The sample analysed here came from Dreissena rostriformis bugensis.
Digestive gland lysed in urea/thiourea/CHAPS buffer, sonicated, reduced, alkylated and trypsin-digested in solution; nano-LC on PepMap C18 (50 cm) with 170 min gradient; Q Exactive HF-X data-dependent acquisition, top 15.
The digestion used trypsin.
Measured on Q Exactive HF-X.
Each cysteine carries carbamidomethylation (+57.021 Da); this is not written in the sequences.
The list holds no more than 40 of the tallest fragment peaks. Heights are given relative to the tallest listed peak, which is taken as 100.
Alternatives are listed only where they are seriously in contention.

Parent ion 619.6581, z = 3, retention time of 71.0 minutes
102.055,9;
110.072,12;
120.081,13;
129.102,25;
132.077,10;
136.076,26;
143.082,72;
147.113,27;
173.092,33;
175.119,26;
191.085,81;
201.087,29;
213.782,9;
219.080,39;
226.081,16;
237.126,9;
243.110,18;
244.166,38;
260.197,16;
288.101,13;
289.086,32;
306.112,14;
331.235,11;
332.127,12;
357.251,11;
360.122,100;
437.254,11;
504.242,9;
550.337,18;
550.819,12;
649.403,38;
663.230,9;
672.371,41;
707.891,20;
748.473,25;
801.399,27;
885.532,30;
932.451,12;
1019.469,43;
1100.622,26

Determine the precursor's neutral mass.
1855.952 Da; that is (m/z − 1.00728) times 3.

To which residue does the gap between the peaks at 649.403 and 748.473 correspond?
Measured gap 99.070 versus residue mass 99.068: a match to valine (V).

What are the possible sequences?
AENQAGSVSQHVVLYVR (0.99)

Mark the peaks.
672.371: y12++, 649.403: y5, 173.092: a2, 885.532: y7, 201.087: b2, 136.076: immonium Y, 175.119: y1, 1100.622: y9, 748.473: y6, 707.891: y13++, 550.337: y4, 110.072: immonium H, 550.819: y9++, 437.254: y3, 102.055: immonium E
Probably mixed in: SMSMEEADLPK (2+), giving 147.113: y1, 219.080: b2, 244.166: y2, 306.112: b3, 357.251: y3, 801.399: y7, 1019.469: y9